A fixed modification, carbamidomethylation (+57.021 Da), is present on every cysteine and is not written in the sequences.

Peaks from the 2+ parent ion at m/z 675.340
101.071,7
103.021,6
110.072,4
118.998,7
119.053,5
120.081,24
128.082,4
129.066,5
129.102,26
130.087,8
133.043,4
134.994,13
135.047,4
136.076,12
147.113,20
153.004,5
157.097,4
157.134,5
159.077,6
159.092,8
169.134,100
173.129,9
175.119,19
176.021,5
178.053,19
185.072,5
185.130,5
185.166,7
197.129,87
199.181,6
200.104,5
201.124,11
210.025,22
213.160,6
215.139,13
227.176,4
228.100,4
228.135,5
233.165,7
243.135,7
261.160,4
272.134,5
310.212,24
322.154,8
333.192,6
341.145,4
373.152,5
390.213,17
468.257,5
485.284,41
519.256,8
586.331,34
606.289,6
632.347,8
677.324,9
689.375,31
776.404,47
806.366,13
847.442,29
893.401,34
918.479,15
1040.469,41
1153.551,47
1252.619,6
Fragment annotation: {"y1": 147.113, "y2": 333.192, "y3": 390.213, "y4": 519.256, "y5": 606.289, "y6": 677.324, "y7": 806.366, "y8": 893.401, "y9": 1040.469, "y10": 1153.551, "y11": 1252.619, "b2": 197.129, "b3": 310.212, "y1-H2O": 129.102, "y1-NH3": 130.087, "a2": 169.134, "internal AS": 159.077, "internal VL-CO": 185.166, "internal VL": 213.160, "internal LF-CO": 233.165, "internal LF": 261.160, "internal EGW": 373.152, "imm. F": 120.081, "imm. W": 159.092}
Interpretation: PVLFSEASEGWK
Match confidence: 0.99
Chemical formula: C63H92N14O19
Calculated monoisotopic mass: 1348.6663 Da
Share of listed intensity explained: 54%
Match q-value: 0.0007
Measured neutral mass: 1348.665 Da
Residues the ladder does not order: none

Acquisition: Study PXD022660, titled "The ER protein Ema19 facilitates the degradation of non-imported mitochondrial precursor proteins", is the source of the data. The study's record names Chlamydomonas reinhardtii and Saccharomyces cerevisiae. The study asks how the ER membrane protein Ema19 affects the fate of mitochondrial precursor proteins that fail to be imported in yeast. The sample: material: cell lysate; medium: full medium with 2% glucose; extract: GFP-Trap co-immunoprecipitation, on-bead tryptic digest. The digestion used trypsin. The instrument in this experiment was Q Exactive HF. Processing: isotope clusters collapsed and converted to charge 1; other peaks left as measured.